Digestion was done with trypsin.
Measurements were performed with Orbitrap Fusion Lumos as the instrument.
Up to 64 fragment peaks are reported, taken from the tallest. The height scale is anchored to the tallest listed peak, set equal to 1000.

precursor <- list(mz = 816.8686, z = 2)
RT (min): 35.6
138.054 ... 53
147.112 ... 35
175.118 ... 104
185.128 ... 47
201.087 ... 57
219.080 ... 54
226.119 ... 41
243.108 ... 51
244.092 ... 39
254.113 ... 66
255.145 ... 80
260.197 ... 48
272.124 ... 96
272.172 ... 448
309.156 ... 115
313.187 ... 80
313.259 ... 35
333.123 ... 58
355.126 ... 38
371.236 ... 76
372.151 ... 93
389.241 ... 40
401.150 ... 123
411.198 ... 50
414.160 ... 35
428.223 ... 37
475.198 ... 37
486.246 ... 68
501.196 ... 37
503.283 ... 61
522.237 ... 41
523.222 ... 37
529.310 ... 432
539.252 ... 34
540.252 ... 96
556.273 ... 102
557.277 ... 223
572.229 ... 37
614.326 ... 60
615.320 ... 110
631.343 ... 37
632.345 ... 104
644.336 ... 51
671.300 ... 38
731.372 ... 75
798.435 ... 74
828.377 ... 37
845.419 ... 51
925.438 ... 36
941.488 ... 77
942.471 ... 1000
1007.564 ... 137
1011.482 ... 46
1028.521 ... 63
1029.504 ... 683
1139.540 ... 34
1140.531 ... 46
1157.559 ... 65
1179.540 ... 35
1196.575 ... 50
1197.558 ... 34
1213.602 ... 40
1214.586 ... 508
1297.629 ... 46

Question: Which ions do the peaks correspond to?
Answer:
175.12  y(1)
201.09  b(2)
219.08  int(AM(ox))
254.11  b(3)-H2O
255.15  y(2)-NH3
272.12  b(3)
272.17  y(2)
333.12  int(M(ox)GQ)
371.24  y(3)
401.15  b(4)-H2O
414.16  int(PNSN(deam))
501.20  int(PNSN(deam)S)
529.31  y(5)
572.23  int(PNSN(deam)SA)
644.34  y(6)
731.37  y(7)
828.38  y(8)-NH3
845.42  y(8)
925.44  y(9)-NH3
942.47  y(9)
1011.48  y(10)-H2O
1029.50  y(10)
1139.54  y(11)-H2O
1140.53  y(11)-NH3
1157.56  y(11)
1196.58  y(12)-H2O
1197.56  y(12)-NH3
1214.59  y(12)

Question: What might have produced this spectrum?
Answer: EAAM(ox)GQSPNSN(deam)SAVPR (0.99)

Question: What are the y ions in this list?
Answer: y1, y2, y3, y5, y6, y7, y8, y9, y10, y11 and y12.